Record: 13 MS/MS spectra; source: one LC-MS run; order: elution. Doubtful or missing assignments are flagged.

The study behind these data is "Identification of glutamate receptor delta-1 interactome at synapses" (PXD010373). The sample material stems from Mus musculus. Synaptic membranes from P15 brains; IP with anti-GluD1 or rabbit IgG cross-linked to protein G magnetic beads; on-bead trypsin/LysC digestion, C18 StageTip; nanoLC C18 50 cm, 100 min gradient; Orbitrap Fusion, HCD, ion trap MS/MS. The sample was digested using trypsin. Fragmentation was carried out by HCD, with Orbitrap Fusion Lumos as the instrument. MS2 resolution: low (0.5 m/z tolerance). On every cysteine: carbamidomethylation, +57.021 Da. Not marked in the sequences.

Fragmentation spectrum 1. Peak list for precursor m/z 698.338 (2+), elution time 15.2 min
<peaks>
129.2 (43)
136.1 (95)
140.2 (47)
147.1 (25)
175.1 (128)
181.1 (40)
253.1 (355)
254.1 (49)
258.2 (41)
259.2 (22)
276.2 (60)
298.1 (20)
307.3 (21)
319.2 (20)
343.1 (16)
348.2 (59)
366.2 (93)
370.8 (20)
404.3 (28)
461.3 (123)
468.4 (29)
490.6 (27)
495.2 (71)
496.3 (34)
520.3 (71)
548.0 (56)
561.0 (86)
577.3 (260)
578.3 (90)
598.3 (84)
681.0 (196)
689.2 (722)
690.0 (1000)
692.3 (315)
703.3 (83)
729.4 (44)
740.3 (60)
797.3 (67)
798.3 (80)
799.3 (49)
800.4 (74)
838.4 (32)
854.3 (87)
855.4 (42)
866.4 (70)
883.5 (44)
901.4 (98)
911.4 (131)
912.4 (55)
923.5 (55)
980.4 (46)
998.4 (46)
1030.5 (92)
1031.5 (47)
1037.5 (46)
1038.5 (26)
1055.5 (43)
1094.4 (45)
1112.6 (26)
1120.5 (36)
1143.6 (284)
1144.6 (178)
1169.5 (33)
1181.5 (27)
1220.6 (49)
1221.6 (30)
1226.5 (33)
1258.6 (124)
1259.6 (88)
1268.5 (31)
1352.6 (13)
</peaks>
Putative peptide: HDLETAMHGKEK 99%
Modified residues: none
Explained intensity: 45%
Bond coverage: 11 of 11
Order not fixed by the main ion series: none
Ions assigned:
147.1: y1
276.2: y2
404.3: y3
461.3: y4
598.3: y5
729.4: y6
800.4: y7
901.4: y8
1030.5: y9
1143.6: y10
1258.6: y11
253.1: b2
366.2: b3
495.2: b4
798.3: b7
1120.5: b10
561.0: b10 2+
129.2: y1-H2O
258.2: y2-H2O
883.5: y8-H2O
348.2: b3-H2O
689.2: precursor-H2O 2+
799.3: b7 iso1
1031.5: y9 iso1
1144.6: y10 iso1
1259.6: y11 iso1

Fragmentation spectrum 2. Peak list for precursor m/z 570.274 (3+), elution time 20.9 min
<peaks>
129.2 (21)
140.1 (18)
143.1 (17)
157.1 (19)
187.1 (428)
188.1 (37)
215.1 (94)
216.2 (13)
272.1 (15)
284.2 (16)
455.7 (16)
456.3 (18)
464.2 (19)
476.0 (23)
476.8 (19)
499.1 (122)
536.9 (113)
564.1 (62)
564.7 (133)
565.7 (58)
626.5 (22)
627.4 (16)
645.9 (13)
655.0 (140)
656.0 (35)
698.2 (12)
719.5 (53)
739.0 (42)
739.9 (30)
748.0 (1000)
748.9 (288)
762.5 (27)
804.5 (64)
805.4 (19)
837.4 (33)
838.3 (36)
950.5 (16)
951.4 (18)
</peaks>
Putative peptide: TLGEGHRAEYMTTSR 99%
Modified residues: none
Explained intensity: 69%
Bond coverage: 5 of 14
Source protein: SLIT-ROBO Rho GTPase-activating protein 1 (Srgap1, Q91Z69)
Order not fixed by the main ion series: H6-R15
Ions assigned:
626.5: y10 2+
655.0: y11 2+
719.5: y12 2+
748.0: y13 2+
499.1: y13 3+
536.9: y14 3+
215.1: b2
739.0: y13-H2O 2+
187.1: a2
564.7: precursor-H2O 3+

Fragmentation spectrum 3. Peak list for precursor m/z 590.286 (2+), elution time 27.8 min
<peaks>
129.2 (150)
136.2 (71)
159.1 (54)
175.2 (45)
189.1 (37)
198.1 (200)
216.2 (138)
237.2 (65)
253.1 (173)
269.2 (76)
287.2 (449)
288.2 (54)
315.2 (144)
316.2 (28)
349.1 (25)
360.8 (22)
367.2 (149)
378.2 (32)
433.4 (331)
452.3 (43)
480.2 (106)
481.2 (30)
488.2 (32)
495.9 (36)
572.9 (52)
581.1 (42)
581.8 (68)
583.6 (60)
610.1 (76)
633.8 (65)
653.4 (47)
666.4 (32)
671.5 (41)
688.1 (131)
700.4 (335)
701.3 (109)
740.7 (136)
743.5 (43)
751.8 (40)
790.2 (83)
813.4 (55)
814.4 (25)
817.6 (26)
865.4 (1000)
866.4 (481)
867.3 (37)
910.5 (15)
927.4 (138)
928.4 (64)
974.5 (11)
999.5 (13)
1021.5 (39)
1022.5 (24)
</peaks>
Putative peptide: QGEATFIEER 40% or DHNIPGELER 10% or anything else 50%
The fragments do not clearly separate these candidates.
Ions assigned for the leading candidate:
175.2: y1
865.4: y7
315.2: b3
287.2: a3
433.4: y3 or y7 2+
866.4: y7 iso1

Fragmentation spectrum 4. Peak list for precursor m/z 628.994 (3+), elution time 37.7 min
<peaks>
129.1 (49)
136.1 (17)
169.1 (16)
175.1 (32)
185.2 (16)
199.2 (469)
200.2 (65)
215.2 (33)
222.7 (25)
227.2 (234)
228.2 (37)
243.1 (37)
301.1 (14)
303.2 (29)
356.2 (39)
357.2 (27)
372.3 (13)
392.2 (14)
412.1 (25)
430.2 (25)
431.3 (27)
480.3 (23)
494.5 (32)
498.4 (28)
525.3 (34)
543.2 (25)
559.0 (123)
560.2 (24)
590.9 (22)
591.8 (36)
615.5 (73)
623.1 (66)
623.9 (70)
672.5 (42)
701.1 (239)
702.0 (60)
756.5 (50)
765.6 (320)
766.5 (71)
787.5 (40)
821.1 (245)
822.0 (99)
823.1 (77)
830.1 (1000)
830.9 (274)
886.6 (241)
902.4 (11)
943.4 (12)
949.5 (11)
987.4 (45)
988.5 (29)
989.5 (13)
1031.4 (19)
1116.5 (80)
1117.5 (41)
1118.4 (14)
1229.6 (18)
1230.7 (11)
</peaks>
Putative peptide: LLEEGNIEEAEVQKQR 99%
Modified residues: none
Explained intensity: 71%
Bond coverage: 12 of 15
Source protein: Oxysterol-binding protein-related protein 3 (Osbpl3, Q9DBS9)
Order not fixed by the main ion series: E9-A10, E11-Q13
Ions assigned:
175.1: y1
303.2: y2
431.3: y3
787.5: y6
987.4: y8
494.5: y8 2+
1116.5: y9
559.0: y9 2+
1229.6: y10
615.5: y10 2+
672.5: y11 2+
701.1: y12 2+
765.6: y13 2+
830.1: y14 2+
886.6: y15 2+
227.2: b2
356.2: b3
756.5: y13-H2O 2+
821.1: y14-H2O 2+
199.2: a2
988.5: y8 iso1
1117.5: y9 iso1
1230.7: y10 iso1

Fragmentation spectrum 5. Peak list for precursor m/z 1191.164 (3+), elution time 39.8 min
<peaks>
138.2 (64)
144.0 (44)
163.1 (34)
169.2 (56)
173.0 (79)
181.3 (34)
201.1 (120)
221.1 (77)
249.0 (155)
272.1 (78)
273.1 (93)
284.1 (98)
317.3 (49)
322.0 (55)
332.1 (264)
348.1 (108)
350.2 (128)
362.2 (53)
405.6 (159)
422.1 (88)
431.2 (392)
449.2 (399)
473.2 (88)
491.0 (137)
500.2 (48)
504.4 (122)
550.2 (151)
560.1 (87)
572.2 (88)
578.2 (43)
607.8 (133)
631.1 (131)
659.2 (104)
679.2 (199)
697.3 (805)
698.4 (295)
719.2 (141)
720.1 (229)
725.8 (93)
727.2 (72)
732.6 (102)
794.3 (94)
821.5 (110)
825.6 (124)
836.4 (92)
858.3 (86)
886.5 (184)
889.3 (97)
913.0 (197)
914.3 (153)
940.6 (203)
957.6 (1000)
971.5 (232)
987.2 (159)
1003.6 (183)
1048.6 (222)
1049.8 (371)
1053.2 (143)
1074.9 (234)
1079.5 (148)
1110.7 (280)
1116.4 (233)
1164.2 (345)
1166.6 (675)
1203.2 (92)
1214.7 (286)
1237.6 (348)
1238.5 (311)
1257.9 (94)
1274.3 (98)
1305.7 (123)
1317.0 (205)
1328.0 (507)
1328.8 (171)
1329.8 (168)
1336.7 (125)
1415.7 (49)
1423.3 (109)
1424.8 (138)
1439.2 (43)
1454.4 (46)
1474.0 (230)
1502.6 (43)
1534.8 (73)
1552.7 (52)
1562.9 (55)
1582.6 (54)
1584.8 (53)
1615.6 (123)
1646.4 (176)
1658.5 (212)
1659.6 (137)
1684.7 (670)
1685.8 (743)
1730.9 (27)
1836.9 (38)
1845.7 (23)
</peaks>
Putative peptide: TVSTQHSTESQDNDQPDYDSVASDEDTDVETR 90%
Modified residues: none
Explained intensity: 32%
Bond coverage: 12 of 31
Source protein: ARF GTPase-activating protein GIT2 (Git2, Q9JLQ2)
Order not fixed by the main ion series: T1-V2, S3-T8, Q11-N13, D14-Q15, P16-D19, D24-D28, V29-R32
Ions assigned:
504.4: y4
1079.5: y9
1166.6: y10
1237.6: y11
1336.7: y12
957.6: y17 2+
1257.9: y22 2+
201.1: b2
422.1: b8 2+
971.5: b9
1415.7: b13
1658.5: b15
1074.9: b19 2+
1534.8: b28 2+
1684.7: y15-NH3
500.2: b5-NH3
1238.5: y11 iso1
1659.6: b15 iso1
1685.8: y15-NH3 iso1

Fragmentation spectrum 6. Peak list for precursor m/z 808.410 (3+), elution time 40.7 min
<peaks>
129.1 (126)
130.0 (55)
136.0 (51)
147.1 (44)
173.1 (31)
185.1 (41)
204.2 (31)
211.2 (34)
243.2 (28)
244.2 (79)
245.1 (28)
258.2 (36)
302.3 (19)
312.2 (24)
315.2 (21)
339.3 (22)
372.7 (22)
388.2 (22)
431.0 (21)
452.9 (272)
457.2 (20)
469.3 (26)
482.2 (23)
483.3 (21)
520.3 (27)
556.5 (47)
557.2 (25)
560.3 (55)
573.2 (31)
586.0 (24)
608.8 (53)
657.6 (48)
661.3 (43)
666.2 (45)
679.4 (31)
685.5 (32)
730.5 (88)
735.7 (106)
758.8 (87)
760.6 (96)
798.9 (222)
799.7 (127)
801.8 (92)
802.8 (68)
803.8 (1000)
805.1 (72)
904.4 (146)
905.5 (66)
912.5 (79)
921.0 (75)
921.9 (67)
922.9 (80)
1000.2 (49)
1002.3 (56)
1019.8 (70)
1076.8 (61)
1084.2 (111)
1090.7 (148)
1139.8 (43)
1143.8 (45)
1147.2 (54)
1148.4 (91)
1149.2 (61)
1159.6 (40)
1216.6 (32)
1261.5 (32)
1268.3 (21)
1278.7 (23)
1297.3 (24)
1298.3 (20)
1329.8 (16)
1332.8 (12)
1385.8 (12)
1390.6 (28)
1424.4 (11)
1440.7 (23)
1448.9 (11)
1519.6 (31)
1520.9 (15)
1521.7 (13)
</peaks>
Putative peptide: KQEAVQEVSFDEEPGPPRGVPK 99%
Modified residues: none
Explained intensity: 28%
Bond coverage: 10 of 21
Source protein: Microtubule-associated serine/threonine-protein kinase 3 (Mast3, Q3U214)
Order not fixed by the main ion series: V5-V8, S9-D11, P14-V20
Ions assigned:
147.1: y1
244.2: y2
904.4: y9
452.9: y9 2+
1019.8: y19 2+
1084.2: y20 2+
1148.4: y21 2+
457.2: b4
912.5: b8
1261.5: b11
1390.6: b12
1519.6: b13
760.6: b13 2+
1090.7: b20 2+
129.1: b2 2+ or y1-H2O
905.5: y9 iso1

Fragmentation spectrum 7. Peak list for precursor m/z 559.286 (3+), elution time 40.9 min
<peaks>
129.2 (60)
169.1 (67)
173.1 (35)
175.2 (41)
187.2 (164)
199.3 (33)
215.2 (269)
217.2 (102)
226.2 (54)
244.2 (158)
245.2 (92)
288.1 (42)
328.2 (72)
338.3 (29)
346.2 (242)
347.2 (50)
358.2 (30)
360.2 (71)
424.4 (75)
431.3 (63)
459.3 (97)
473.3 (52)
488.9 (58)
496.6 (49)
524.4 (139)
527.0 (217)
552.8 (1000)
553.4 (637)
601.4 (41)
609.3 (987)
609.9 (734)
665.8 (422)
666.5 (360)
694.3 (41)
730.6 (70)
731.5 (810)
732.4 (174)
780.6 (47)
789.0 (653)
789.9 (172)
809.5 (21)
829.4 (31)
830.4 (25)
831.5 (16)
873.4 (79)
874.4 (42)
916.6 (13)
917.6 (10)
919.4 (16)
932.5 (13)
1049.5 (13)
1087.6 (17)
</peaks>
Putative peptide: VDMLLGAETQSERAR 99%
Modified residues: none
Explained intensity: 58%
Bond coverage: 9 of 14
Source protein: Rho guanine nucleotide exchange factor 26 (Arhgef26, D3YYY8)
Order not fixed by the main ion series: T9-A14
Ions assigned:
175.2: y1
424.4: y7 2+
488.9: y8 2+
524.4: y9 2+
552.8: y10 2+
609.3: y11 2+
665.8: y12 2+
731.5: y13 2+
789.0: y14 2+
215.2: b2
346.2: b3
459.3: b4
829.4: b8
328.2: b3-H2O
187.2: a2
431.3: a4

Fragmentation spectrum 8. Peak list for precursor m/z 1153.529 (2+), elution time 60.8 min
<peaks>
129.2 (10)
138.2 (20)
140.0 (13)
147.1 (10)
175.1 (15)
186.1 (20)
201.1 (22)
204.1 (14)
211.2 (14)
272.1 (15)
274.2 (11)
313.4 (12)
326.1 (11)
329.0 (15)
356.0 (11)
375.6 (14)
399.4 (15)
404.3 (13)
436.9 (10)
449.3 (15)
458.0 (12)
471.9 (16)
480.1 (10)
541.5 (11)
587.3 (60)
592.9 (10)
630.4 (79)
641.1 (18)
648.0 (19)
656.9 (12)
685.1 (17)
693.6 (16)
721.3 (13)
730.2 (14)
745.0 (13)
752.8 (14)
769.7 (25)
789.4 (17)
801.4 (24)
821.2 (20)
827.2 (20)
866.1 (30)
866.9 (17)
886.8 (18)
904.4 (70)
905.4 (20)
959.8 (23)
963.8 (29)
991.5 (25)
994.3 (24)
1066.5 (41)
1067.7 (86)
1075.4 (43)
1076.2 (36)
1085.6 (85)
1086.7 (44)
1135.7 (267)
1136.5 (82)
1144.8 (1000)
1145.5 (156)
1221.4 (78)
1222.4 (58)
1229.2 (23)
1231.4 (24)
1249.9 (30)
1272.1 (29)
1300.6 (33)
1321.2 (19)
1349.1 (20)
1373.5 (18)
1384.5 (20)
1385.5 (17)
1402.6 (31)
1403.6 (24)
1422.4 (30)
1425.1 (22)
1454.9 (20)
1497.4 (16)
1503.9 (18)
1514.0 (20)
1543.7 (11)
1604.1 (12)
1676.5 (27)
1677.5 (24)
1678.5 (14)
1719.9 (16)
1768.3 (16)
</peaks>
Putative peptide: RDAEDAMDAMDGAVLDGRELR 99%
Modified residues: none
Explained intensity: 52%
Bond coverage: 5 of 20
Source protein: Serine/arginine-rich splicing factor 2 (Srsf2, Q62093)
Order not fixed by the main ion series: D2-D5, A6-D8, A9-D11, G12-D16, G17-R21
Ions assigned:
1085.6: y10
1402.6: y13
1075.4: y20 2+
587.3: b5
904.4: b8
1221.4: b11
1676.5: b16
1067.7: y10-H2O
1144.8: precursor-H2O 2+
1145.5: precursor-NH3 2+
905.4: b8 iso1
1086.7: y10 iso1
1222.4: b11 iso1
1403.6: y13 iso1
1677.5: b16 iso1

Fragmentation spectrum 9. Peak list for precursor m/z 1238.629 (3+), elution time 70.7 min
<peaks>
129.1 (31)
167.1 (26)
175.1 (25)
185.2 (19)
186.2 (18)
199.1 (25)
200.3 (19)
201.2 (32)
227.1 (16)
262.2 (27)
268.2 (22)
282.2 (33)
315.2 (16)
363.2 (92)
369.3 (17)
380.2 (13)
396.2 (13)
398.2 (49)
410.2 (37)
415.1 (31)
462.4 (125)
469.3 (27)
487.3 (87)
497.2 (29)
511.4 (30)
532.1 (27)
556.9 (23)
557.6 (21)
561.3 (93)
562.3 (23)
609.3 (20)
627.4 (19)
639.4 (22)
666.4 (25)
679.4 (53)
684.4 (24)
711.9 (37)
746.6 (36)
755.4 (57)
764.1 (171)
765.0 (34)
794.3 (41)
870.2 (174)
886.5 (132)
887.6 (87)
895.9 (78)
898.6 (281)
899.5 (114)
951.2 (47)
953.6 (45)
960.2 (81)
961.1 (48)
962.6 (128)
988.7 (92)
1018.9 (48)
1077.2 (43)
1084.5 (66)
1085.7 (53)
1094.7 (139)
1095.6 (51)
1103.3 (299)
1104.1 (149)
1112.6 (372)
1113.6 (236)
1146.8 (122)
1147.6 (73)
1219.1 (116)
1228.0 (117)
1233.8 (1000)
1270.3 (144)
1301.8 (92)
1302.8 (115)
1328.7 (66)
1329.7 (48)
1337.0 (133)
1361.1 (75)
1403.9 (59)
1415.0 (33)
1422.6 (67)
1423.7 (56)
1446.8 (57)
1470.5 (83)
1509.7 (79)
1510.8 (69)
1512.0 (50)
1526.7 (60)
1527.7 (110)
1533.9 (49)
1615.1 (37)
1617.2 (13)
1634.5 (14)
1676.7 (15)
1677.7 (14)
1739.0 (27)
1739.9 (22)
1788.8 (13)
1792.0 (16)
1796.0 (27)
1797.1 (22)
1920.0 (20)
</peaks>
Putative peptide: AKEGTPGLQDSPVAASPALQGPDPTSEPEPEVVVTSR 90%
Modified residues: none
Explained intensity: 53%
Bond coverage: 18 of 36
Source protein: NAC-alpha domain-containing protein 1 (Nacad, Q5SWP3)
Order not fixed by the main ion series: A1-T5, P6-S11, P12-A15, P17-A18, P22-D23, P24-T25, S26-E27, P28-E29, P30-E31
Ions assigned:
175.1: y1
262.2: y2
363.2: y3
462.4: y4
561.3: y5
886.5: y8
1112.6: y10
556.9: y10 2+
1328.7: y12
1526.7: y14
764.1: y14 2+
1739.0: y16
870.2: y16 2+
1796.0: y17
898.6: y17 2+
962.6: y18 2+
1018.9: y19 2+
1103.3: y21 2+
1146.8: y22 2+
487.3: b5
1084.5: b11
1422.6: b15
711.9: b15 2+
755.4: b16 2+
895.9: b19 2+
960.2: b20 2+
988.7: b21 2+
1094.7: b23 2+
1301.8: b27 2+
1527.7: b31 2+
953.6: y18-H2O 2+
469.3: b5-H2O
951.2: b20-H2O 2+
1228.0: b26-H2O 2+
562.3: y5 iso1
887.6: y8 iso1
1113.6: y10 iso1
1329.7: y12 iso1
1423.7: b15 iso1
1739.9: y16 iso1
1797.1: y17 iso1

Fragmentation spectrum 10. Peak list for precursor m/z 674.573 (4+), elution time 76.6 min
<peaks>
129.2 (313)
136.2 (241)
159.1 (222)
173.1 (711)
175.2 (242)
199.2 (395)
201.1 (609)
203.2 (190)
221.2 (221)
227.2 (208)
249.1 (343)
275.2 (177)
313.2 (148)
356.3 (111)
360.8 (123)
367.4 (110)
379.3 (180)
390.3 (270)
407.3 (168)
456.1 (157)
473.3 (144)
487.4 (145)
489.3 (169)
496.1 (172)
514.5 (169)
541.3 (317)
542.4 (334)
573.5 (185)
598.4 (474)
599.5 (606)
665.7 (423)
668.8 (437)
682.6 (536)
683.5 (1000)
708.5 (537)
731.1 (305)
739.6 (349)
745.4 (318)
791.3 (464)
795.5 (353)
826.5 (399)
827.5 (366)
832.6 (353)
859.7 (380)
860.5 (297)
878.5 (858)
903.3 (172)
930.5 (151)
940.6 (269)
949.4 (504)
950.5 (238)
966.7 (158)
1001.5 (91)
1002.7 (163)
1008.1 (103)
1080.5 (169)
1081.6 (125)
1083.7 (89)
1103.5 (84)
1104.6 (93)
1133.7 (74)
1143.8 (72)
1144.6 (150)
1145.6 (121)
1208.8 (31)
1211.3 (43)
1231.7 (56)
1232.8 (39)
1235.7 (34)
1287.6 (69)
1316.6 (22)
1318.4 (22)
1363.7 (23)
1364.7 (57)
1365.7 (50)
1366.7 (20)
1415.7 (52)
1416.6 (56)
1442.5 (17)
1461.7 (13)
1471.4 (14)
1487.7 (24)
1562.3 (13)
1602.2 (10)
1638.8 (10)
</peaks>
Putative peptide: AEPSQLDIKVSDFGQMASGMNVDAGK 90%
Modified residues: none
Explained intensity: 30%
Bond coverage: 10 of 25
Source protein: Microtubule-associated protein 2 (Map2, P20357)
Order not fixed by the main ion series: A1-E2, P3-V10, S11-G14, G19-N21, A24-K26
Ions assigned:
275.2: y3
390.3: y4
489.3: y5
791.3: y8
878.5: y9
949.4: y10
1080.5: y11
1208.8: y12
832.6: y24 3+
201.1: b2
541.3: b10 2+
1487.7: b14
1211.3: b23 2+
129.2: y1-H2O
496.1: b5-NH3
1144.6: b22-H2O 2+
173.1: a2
950.5: y10 iso1

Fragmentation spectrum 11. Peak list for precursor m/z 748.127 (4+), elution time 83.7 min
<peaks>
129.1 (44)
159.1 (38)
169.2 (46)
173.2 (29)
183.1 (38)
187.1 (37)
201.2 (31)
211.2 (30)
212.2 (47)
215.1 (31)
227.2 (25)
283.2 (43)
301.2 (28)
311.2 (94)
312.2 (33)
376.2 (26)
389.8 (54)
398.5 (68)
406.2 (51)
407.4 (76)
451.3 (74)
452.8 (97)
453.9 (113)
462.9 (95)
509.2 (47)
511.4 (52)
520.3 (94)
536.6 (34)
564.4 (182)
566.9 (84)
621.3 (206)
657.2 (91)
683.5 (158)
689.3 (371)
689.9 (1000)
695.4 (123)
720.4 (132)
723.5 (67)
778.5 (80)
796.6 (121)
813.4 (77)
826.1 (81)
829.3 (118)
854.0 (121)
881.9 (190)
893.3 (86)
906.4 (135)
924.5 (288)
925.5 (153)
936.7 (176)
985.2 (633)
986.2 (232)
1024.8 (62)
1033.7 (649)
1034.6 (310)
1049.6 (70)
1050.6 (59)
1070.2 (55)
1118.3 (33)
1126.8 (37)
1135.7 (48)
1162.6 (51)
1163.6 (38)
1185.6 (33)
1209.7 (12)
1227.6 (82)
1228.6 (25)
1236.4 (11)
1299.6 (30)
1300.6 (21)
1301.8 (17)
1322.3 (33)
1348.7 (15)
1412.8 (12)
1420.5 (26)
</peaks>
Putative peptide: VDVHIMTQPPSGEWLHLDTLVTNSSGR 99%
Modified residues: none
Explained intensity: 55%
Bond coverage: 16 of 26
Source protein: Membrane-associated phosphatidylinositol transfer protein 2 (Pitpnm2, Q6ZPQ6)
Order not fixed by the main ion series: V1-H4, G12-W14, D18-L20, S24-R27
Ions assigned:
406.2: y4
520.3: y5
621.3: y6
311.2: y6 2+
720.4: y7
1049.6: y10
1162.6: y11
1299.6: y12
1412.8: y13
893.3: y16 2+
936.7: y17 2+
985.2: y18 2+
657.2: y18 3+
1033.7: y19 2+
689.3: y19 3+
451.3: b4
564.4: b5
695.4: b6
796.6: b7
924.5: b8
462.9: b8 2+
511.4: b9 2+
1135.7: b20 2+
301.2: y3-H2O
778.5: b7-H2O
906.4: b8-H2O
453.9: b8-H2O 2+
1070.2: b19-H2O 2+
187.1: a2
159.1: Imm-W
925.5: b8 iso1
1050.6: y10 iso1
1163.6: y11 iso1
1300.6: y12 iso1

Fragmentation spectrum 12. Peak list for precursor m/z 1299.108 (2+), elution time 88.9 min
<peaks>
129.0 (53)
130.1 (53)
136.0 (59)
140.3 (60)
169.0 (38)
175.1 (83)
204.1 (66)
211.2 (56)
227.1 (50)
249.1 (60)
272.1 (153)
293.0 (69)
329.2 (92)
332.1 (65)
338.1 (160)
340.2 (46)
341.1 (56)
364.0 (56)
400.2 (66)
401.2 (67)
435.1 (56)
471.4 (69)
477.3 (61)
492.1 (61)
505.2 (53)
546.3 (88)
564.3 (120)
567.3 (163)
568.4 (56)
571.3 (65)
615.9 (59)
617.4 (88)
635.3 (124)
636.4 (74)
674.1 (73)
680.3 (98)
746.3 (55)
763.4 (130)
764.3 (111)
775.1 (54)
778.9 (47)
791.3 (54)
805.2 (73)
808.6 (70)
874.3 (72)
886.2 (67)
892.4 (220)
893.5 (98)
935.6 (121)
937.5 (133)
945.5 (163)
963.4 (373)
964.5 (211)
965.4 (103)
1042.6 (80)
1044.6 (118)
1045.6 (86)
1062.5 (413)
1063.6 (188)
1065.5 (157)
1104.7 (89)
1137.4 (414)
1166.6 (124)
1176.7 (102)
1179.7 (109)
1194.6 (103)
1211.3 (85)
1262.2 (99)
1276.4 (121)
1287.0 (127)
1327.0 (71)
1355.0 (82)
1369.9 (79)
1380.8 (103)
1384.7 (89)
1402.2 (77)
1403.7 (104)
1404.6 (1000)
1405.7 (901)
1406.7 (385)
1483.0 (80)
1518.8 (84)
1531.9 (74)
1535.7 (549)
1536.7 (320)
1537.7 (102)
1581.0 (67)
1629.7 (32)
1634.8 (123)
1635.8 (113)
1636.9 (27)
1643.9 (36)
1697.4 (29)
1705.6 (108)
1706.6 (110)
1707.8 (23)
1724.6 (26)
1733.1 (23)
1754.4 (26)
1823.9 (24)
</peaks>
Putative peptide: SALYEAQEAVMPEIQEQINDYR 98%
Modified residues: none
Explained intensity: 54%
Bond coverage: 14 of 21
Source protein: Rho guanine nucleotide exchange factor 11 (Arhgef11, Q68FM7)
Order not fixed by the main ion series: S1-L3, Y4-E5, P12-I14, E16-Q17, N19-D20
Ions assigned:
175.1: y1
338.1: y2
567.3: y4
680.3: y5
937.5: y7
1065.5: y8
1404.6: y11
1535.7: y12
1634.8: y13
272.1: b3
564.3: b5
635.3: b6
763.4: b7
892.4: b8
963.4: b9
1062.5: b10
791.3: y6-NH3
546.3: b5-H2O
617.4: b6-H2O
746.3: b7-NH3
874.3: b8-H2O
945.5: b9-H2O
1044.6: b10-H2O
136.0: Imm-Y
568.4: y4 iso1
893.5: b8 iso1
964.5: b9 iso1
1063.6: b10 iso1
1405.7: y11 iso1
1536.7: y12 iso1
1635.8: y13 iso1

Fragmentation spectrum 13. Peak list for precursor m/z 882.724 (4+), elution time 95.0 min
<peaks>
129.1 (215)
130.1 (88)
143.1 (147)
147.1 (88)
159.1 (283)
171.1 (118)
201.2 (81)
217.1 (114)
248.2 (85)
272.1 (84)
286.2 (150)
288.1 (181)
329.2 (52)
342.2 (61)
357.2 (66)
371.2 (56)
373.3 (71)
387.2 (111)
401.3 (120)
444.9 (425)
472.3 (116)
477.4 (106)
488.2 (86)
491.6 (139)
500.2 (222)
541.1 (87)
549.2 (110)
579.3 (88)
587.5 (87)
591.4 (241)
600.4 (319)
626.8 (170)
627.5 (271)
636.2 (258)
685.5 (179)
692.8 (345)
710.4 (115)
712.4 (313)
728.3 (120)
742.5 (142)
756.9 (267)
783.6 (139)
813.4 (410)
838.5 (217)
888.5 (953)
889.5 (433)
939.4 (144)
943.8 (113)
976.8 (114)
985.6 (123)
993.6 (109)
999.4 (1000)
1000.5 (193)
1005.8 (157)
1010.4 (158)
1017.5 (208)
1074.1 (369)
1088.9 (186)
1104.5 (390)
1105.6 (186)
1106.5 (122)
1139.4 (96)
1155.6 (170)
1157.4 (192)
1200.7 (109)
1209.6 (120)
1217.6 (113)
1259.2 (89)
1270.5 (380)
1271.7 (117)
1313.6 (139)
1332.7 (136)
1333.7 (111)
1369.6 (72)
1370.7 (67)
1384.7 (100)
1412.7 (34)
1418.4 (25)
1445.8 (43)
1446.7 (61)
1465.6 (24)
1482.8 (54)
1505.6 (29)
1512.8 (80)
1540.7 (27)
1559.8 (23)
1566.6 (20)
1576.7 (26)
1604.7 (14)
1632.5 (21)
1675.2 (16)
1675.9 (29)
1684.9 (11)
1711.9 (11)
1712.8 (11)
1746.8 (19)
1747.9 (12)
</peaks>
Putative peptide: SEAIAKPVTSNTAVLTTGLDLLDLSEPVSQTQTK 99%
Modified residues: none
Explained intensity: 38%
Bond coverage: 19 of 33
Source protein: PEX5-related protein (Pex5l, F8SLQ1)
Order not fixed by the main ion series: S1-E2, K6-A13, G18-D20, P27-Q30
Ions assigned:
147.1: y1
248.2: y2
477.4: y4
888.5: y8
444.9: y8 2+
1017.5: y9
1104.5: y10
1217.6: y11
1332.7: y12
1445.8: y13
217.1: b2
288.1: b3
401.3: b4
201.2: b4 2+
472.3: b5
1270.5: b13
1369.6: b14
685.5: b14 2+
1482.8: b15
1684.9: b17
985.6: b20 2+
1576.7: b31 2+
129.1: y1-H2O
1540.7: y14-H2O
373.3: a4
600.4: b12 2+ or b6
889.5: y8 iso1
1105.6: y10 iso1
1271.7: b13 iso1
1333.7: y12 iso1
1370.7: b14 iso1